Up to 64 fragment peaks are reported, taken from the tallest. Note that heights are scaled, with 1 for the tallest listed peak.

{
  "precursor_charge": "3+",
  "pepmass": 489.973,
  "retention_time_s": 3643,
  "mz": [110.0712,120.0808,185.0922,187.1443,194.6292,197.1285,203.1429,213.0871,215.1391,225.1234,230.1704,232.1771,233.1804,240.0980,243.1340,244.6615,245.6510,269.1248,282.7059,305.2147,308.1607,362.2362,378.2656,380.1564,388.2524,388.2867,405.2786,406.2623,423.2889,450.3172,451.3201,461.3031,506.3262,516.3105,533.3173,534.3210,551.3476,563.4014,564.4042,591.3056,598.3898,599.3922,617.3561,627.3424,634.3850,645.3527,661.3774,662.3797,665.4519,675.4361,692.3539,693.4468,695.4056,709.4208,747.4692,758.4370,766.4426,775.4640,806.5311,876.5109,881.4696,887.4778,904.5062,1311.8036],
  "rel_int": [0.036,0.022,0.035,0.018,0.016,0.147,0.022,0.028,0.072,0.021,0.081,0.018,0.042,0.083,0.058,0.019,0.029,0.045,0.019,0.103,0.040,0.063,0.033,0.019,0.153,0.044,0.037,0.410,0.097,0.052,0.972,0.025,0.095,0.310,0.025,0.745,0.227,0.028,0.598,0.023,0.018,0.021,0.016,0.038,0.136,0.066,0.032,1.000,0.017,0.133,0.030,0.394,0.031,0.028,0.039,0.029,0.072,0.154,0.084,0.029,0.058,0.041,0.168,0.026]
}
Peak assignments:
| m/z | ion |
|---|---|
| 451.32 | y1 |
| 564.40 | y2 |
| 282.71 | y2 2+ |
| 693.45 | y3 |
| 806.53 | y4 |
| 406.26 | b1 |
| 534.32 | b2 |
| 662.38 | b3 |
| 775.46 | b4 |
| 904.51 | b5 |
| 675.44 | y3-H2O |
| 516.31 | b2-H2O |
| 645.35 | b3-NH3 |
| 758.44 | b4-NH3 |
| 887.48 | b5-NH3 |
| 378.27 | a1 |
| 506.33 | a2 |
| 634.39 | a3 |
| 747.47 | a4 |
| 876.51 | a5 |
| 215.14 | int(LE-CO) |
| 225.12 | int(LE-H2O) |
| 243.13 | int(LE) |
| 305.21 | intact tag |
Ranked matches:
* [+304.2071]-TQQLEIK[+304.2071]: 0.60
* [+304.2071]-TQQLELK[+304.2071]: 0.40
The sequence fits with Ile and with Leu.
Measured neutral mass: 1466.897 Da

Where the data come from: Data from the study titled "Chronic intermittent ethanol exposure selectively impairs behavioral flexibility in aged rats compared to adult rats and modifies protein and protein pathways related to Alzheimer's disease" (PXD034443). The sample derives from Rattus norvegicus. Experimental condition: material: hippocampus; time: young adult (8 weeks old at start); tmt mix: ethanol gavage and water gavage rats; fraction: 3. Digestion enzyme: trypsin. MS instrument: Q Exactive HF.